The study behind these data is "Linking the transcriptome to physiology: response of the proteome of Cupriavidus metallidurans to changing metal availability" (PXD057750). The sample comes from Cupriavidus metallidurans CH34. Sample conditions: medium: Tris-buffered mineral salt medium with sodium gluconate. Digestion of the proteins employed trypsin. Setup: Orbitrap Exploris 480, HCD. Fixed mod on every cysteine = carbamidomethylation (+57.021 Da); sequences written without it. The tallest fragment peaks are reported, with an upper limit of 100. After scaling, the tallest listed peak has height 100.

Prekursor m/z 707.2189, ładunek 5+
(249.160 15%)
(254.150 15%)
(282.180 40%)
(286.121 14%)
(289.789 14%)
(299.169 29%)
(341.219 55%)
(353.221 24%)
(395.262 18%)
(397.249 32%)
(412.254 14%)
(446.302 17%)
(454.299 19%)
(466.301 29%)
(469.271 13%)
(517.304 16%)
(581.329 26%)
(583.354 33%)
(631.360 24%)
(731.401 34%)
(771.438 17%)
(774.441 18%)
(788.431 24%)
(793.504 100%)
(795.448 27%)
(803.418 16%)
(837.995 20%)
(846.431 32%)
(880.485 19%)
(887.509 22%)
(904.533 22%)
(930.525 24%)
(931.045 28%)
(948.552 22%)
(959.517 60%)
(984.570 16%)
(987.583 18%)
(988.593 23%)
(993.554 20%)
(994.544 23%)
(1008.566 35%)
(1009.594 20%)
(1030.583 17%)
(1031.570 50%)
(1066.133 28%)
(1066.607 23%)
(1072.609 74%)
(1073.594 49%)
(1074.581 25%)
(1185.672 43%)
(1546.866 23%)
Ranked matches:
1. APIALPKGAEVNVAAGVLSVKGPLGTLSQPIHSLVK | 90%
Backbone bonds with an ion: 13 of 35 | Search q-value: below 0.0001 | Source protein: Large ribosomal subunit protein uL6 (rplF, Q1LI52) | Location: 7-42 | Precursor neutral mass: 3531.058 Da
Annotation:
* 282.180 = b3
* 299.169 = int VAAG
* 353.221 = b4
* 395.262 = int PIAL
* 397.249 = y7(2+)
* 446.302 = y4
* 466.301 = b5
* 581.329 = b12(2+)
* 583.354 = y5
* 631.360 = y12-H2O(2+)
* 771.438 = b17-NH3(2+)
* 793.504 = y7
* 837.995 = y16(2+)
* 904.533 = y8-NH3
* 930.525 = b10-H2O
* 931.045 = y18(2+)
* 948.552 = b10
* 984.570 = b21-H2O(2+)
* 987.583 = y19(2+)
* 1008.566 = y9
* 1030.583 = b11-NH3
* 1546.866 = y15
Probable second peptide in the scan: NILLIDDVLATGR, 2+, precursor 706.91. Ions: b3 341.219, b4 454.299, y5 517.304, y7 731.401, y8 846.431, y9 959.517, b9 1009.594, y11 1185.672